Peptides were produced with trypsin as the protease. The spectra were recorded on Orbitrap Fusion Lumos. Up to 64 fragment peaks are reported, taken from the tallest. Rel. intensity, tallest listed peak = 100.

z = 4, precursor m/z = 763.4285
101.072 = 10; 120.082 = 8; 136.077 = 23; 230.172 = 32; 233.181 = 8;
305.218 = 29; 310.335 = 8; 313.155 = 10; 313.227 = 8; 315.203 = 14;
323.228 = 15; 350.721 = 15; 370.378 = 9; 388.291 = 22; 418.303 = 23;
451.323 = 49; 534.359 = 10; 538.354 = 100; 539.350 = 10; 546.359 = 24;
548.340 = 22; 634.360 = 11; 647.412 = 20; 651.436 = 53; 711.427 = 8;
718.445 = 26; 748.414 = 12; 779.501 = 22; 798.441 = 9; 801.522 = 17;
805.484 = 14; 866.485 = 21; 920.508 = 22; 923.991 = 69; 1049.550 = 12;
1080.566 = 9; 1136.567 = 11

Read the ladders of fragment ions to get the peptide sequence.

The precursor's neutral mass is 3049.685 Da, given m/z 763.4285 and charge 4+.

The y ladder begins at 19.018 (water plus a proton) and is read from the C-terminus:
y1 451.323: +432.305 = K(+304.21)
y2 538.354: +87.031 = S
y3 651.436: +113.082 = L/I
y4 779.501: +128.065 = Q
Taking the last y ion from MH+ leaves 2271.19 = unidentified residues

From the N-terminus, the b series, with one proton (1.007) as its origin:
b1 418.303: +417.296 = L/I with the terminal +304.21
b2 546.359: +128.056 = Q
b3 647.412: +101.053 = T
b4 718.445: +71.033 = A
b5 805.484: +87.039 = S
b6 920.508: +115.024 = D
b7 1049.550: +129.042 = E
b8 1136.567: +87.017 = S

Across the two ladders, b 1136.567 to the complement of y 779.501: 1135.63 = unidentified residues

Reading, N- to C-terminus: (+304.21)-LQTASDES<gap 1135.63>QLSK(+304.21) (unresolved stretches are given as masses). Each L may be isoleucine.

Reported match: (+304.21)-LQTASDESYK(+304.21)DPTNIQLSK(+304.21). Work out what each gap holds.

YK(+304.21)DPTNI weighs 1135.620, for the gap of 1135.63.
The whole peptide comes to 3049.675 Da, against 3049.685 measured.

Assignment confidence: very high
Assignments: 451.32 is y1+, 538.35 is y2+, 651.44 is y3+, 779.50 is y4+, 418.30 is b1+, 546.36 is b2+, 647.41 is b3+, 718.45 is b4+, 805.48 is b5+, 920.51 is b6+, 1049.55 is b7+, 1136.57 is b8+, 866.49 is b10++, 923.99 is b11++, 313.16 is PTN internal, 548.34 is K(+304.21)D internal, 798.44 is SYK(+304.21)D internal, 101.07 is immonium Q, 136.08 is immonium Y, 305.22 is intact tag